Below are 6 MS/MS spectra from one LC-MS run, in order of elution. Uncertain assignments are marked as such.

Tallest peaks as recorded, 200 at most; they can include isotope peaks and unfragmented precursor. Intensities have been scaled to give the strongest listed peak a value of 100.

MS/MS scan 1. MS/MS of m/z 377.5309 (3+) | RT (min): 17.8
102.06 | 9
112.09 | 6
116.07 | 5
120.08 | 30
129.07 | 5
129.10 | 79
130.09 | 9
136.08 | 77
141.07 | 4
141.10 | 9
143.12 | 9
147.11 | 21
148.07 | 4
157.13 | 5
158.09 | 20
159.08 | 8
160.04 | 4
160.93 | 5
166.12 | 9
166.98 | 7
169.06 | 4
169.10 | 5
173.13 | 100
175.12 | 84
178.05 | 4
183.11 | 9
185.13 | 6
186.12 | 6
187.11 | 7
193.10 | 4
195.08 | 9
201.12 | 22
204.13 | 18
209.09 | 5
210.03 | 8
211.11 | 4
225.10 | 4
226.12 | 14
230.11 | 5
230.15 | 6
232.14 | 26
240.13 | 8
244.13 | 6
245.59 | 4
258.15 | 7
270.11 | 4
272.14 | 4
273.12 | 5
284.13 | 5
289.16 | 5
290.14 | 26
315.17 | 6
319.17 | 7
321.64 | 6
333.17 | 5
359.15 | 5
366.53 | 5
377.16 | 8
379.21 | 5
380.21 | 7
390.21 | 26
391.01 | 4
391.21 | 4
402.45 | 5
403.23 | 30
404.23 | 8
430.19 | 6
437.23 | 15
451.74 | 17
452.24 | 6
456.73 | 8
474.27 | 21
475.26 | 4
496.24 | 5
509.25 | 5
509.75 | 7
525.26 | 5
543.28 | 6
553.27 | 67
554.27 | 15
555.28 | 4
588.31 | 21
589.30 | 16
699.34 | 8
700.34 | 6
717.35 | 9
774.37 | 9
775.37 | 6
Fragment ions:
175.12: y1 +R
290.14: y2 +D
403.23: y3 +L
474.27: y4 +A
588.31: y5 +N
717.35: y6 +E
451.74: y7^2+ +K[Carbamidomethyl]
509.25: y8^2+ +D
543.28: b4
158.09: y1-NH3
272.14: y2-H2O
273.12: y2-NH3
699.34: y6-H2O
211.11: b2-H2O
525.26: b4-H2O
201.12: a2
430.19: int DK[Carbamidomethyl]E
102.06: immonium E
112.09: immonium R-NH3
404.23: y3 13C
452.24: y7^2+ 13C
589.30: y5 13C
700.34: y6-H2O 13C
Putative IDs:
  LDK[Carbamidomethyl]ENALDR [50%]
  LDK[Carbamidomethyl]ENAIDR [10%]
  LDKE[Carbamidomethyl]NAIDR [5%]

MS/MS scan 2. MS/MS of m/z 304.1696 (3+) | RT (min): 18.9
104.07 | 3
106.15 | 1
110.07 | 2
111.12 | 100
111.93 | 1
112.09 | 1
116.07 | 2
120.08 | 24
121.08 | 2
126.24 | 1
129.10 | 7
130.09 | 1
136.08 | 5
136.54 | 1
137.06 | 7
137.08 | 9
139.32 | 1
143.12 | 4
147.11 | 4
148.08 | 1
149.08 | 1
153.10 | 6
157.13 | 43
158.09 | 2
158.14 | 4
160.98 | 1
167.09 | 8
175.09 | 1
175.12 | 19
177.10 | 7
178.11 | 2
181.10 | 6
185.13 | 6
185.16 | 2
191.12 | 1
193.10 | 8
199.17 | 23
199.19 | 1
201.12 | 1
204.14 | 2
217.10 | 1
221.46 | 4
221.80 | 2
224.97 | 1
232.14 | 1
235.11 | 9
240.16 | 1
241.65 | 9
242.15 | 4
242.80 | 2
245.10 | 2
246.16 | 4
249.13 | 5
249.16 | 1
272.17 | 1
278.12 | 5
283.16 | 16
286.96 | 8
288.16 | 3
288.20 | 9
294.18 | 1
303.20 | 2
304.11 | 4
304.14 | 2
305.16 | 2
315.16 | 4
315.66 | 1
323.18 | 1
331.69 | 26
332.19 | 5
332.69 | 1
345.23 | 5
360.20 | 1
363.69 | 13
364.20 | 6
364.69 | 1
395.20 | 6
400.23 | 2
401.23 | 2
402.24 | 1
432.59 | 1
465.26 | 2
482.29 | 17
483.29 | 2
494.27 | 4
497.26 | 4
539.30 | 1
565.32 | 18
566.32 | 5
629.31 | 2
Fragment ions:
175.12: y1 +R
288.20: y2 +I
482.29: y3 +H[Carbamidomethyl]
241.65: y3^2+
629.31: y4 +M[Oxidation]
315.16: y4^2+
363.69: y5^2+ +P
242.80: y5^3+
185.13: b2 +AL
158.09: y1-NH3
465.26: y3-NH3
565.32: y4-CH4SO
283.16: y4-CH4SO^2+
331.69: y5-CH4SO^2+
157.13: a2
110.07: immonium H
112.09: immonium R-NH3
158.14: a2 13C
242.15: y3^2+ 13C
315.66: y4^2+ 13C
332.19: y5-CH4SO^2+ 13C
332.69: y5-CH4SO^2+ 13C2
364.20: y5^2+ 13C
483.29: y3 13C
566.32: y4-CH4SO 13C
Putative IDs:
  ALPM[Oxidation]H[Carbamidomethyl]IR [70%]

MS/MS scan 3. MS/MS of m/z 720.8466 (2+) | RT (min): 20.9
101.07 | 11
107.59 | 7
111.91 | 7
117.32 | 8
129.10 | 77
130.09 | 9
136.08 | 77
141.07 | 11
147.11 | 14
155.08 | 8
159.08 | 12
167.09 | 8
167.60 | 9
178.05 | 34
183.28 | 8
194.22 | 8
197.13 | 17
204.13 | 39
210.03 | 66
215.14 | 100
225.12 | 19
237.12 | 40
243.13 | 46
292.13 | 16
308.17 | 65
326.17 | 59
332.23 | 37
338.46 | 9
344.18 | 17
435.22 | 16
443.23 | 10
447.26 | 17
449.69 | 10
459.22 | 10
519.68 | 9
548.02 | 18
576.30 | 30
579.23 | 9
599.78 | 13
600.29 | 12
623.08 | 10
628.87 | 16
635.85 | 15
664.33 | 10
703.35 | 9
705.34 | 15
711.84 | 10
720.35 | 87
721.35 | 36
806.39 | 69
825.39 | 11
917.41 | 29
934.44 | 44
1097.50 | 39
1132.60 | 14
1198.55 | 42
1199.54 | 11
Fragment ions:
147.11: y1 +K
332.23: y2 +K[Carbamidomethyl]
447.26: y3 +D
576.30: y4 +E
705.34: y5 +E
806.39: y6 +T
934.44: y7 +Q
1097.50: y8 +Y
1198.55: y9 +T
599.78: y9^2+
243.13: b2 +EL
344.18: b3 +T
129.10: y1-H2O
130.09: y1-NH3
917.41: y7-NH3
459.22: y7-NH3^2+
225.12: b2-H2O
326.17: b3-H2O
215.14: a2
711.84: prec-H2O^2+
292.13: int YQ
101.07: immonium Q
136.08: immonium Y
600.29: y9^2+ 13C
Putative IDs:
  ELTYQTEEDK[Carbamidomethyl]K [75%]

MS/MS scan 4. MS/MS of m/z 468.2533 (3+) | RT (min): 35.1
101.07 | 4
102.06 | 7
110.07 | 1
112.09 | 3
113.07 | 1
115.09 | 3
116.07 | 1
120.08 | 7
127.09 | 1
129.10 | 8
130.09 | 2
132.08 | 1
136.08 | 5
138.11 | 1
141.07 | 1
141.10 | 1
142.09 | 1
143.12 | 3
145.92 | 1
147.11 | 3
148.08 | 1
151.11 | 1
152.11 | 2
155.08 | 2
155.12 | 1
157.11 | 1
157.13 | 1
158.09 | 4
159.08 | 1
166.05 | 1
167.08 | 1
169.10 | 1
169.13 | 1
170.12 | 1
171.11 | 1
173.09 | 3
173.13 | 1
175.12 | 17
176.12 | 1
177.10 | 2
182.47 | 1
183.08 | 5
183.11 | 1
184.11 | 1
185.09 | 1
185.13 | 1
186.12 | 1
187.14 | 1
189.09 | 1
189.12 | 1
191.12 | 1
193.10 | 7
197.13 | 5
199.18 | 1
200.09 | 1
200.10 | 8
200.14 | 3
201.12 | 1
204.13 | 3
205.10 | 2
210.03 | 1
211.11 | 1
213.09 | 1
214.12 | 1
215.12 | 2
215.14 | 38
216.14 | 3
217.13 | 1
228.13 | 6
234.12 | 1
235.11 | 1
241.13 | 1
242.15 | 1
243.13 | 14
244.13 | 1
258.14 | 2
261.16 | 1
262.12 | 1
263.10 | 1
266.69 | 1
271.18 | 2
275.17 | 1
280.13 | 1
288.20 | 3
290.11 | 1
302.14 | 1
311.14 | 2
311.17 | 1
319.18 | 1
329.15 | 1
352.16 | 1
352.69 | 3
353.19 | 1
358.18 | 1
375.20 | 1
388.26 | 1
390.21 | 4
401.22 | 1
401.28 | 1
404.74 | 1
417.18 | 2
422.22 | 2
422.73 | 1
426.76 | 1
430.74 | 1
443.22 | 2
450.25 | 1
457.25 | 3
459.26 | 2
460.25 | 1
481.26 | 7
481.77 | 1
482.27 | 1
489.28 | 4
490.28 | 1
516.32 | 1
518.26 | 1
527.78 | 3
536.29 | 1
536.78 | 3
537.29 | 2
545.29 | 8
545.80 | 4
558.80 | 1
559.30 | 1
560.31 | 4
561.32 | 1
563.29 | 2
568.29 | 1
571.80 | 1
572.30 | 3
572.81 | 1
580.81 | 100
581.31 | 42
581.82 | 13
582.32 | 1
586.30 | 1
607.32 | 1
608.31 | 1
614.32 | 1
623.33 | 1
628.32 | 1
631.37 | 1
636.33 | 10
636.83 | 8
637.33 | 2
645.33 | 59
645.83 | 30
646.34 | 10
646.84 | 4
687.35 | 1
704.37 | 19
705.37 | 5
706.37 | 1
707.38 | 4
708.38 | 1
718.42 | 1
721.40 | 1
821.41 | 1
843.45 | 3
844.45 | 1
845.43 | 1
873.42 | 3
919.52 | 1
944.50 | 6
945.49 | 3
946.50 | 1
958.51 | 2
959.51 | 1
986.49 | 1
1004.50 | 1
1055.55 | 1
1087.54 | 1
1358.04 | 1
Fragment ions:
175.12: y1 +R
288.20: y2 +I
460.25: y3 +D[Carbamidomethyl]
607.32: y4 +F
704.37: y5 +P
352.69: y5^2+
430.74: y6^2+ +R
481.26: y7^2+ +T
545.29: y8^2+ +Q
580.81: y9^2+ +A
645.33: y10^2+ +E
243.13: b2 +LE
157.11: y1-H2O
158.09: y1-NH3
271.18: y2-NH3
443.22: y3-NH3
687.35: y5-NH3
843.45: y6-NH3
422.22: y6-NH3^2+
944.50: y7-NH3
536.29: y8-H2O^2+
536.78: y8-NH3^2+
571.80: y9-H2O^2+
572.30: y9-NH3^2+
636.33: y10-H2O^2+
390.21: b7-NH3^2+
215.14: a2
200.10: int AQ
311.14: int EAQ-H2O
329.15: int EAQ
417.18: int PFD[Carbamidomethyl]
457.25: int AQTR
101.07: immonium Q
102.06: immonium E
112.09: immonium R-NH3
120.08: immonium F
176.12: y1 13C
216.14: a2 13C
244.13: b2 13C
353.19: y5^2+ 13C
422.73: y6-NH3^2+ 13C
481.77: y7^2+ 13C
482.27: y7^2+ 13C2
537.29: y8-NH3^2+ 13C
545.80: y8^2+ 13C
572.81: y9-NH3^2+ 13C
581.31: y9^2+ 13C
581.82: y9^2+ 13C2
582.32: y9^2+ 13C3
636.83: y10-H2O^2+ 13C
637.33: y10-H2O^2+ 13C2
645.83: y10^2+ 13C
646.34: y10^2+ 13C2
646.84: y10^2+ 13C3
705.37: y5 13C
706.37: y5 13C2
844.45: y6-NH3 13C
945.49: y7-NH3 13C
946.50: y7-NH3 13C2
Putative IDs:
  LEAQTRPFD[Carbamidomethyl]IR [90%]
Cleavages seen: 10 of 10
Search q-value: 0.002
Stretches of unproven order: none

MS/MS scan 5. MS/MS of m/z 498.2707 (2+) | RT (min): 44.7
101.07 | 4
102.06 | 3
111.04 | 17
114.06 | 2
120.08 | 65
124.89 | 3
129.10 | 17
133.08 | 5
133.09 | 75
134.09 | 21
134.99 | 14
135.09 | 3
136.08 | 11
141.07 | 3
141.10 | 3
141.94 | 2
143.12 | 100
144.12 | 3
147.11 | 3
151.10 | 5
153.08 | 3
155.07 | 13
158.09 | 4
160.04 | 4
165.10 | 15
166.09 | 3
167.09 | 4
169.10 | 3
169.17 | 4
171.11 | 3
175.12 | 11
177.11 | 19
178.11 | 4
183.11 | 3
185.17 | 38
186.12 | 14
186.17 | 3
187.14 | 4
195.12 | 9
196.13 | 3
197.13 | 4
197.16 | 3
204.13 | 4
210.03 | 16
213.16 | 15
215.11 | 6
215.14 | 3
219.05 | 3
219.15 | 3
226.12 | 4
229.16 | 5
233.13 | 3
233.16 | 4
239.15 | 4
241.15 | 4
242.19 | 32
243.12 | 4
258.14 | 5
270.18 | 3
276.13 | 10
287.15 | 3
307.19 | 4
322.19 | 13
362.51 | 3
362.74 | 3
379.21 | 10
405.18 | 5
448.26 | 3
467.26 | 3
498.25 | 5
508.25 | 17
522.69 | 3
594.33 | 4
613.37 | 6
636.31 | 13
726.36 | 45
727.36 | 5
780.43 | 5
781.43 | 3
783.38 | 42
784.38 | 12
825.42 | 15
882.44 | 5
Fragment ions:
175.12: y1 +R
322.19: y2 +F
508.25: y3 +E[Carbamidomethyl]
636.31: y4 +Q
783.38: y5 +F
882.44: y6 +V
213.16: b2 +IV
158.09: y1-NH3
185.17: a2
101.07: immonium Q
120.08: immonium F
186.17: a2 13C
784.38: y5 13C
Putative IDs:
  IVFQE[Carbamidomethyl]FR [75%]

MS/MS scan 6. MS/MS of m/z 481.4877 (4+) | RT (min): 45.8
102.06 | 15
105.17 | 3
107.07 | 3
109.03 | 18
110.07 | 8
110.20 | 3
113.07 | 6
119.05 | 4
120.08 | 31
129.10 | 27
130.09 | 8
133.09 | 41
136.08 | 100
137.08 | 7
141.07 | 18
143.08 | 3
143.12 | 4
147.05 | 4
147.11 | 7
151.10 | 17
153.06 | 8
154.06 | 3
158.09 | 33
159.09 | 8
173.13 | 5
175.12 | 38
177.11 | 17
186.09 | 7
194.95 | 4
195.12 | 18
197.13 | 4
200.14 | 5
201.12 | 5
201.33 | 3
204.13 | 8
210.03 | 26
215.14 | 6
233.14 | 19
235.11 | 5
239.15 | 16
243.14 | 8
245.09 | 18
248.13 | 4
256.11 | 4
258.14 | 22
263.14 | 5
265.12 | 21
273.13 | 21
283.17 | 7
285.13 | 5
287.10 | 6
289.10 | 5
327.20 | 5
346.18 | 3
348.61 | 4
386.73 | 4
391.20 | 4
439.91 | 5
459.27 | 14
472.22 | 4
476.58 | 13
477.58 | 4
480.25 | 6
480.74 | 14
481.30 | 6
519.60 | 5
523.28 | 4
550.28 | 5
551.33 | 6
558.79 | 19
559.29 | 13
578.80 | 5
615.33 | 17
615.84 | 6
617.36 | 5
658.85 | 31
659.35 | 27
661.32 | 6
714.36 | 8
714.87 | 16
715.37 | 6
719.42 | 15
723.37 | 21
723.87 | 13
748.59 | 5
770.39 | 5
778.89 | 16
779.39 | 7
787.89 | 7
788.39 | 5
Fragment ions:
175.12: y1 +R
551.33: y4 +TFK
558.79: y8^2+
615.33: y9^2+ +L
658.85: y10^2+ +S
723.37: y11^2+ +E
787.89: y12^2+ +E
186.09: b2 +NA
550.28: y8-NH3^2+
714.36: y11-H2O^2+
714.87: y11-NH3^2+
778.89: y12-H2O^2+
158.09: a2
102.06: immonium E
110.07: immonium H
120.08: immonium F
136.08: immonium Y
137.08: immonium Y 13C
559.29: y8^2+ 13C
615.84: y9^2+ 13C
659.35: y10^2+ 13C
715.37: y11-NH3^2+ 13C
723.87: y11^2+ 13C
779.39: y12-H2O^2+ 13C
788.39: y12^2+ 13C
Putative IDs:
  NAYEESLEH[Carbamidomethyl]LETFKR [30%]
  NAYEESLE[Carbamidomethyl]HLETFKR [20%]
  NAYEESLEHLE[Carbamidomethyl]TFKR [20%]

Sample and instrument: Sample: Mus musculus. The study asks how a cardiac-hypertrophy-associated piRNA (CHAPIR) regulates cardiomyocyte hypertrophy by identifying its protein partners. Cardiomyocytes were transfected with 3'-biotinylated CHAPIR or a negative control RNA, and streptavidin pull-downs were resolved by SDS-PAGE and the whole lanes analysed by LC-MS/MS. Only the CHAPIR pull-down run is deposited here. Enzymatic digestion was performed using trypsin. Which instrument? Q Exactive.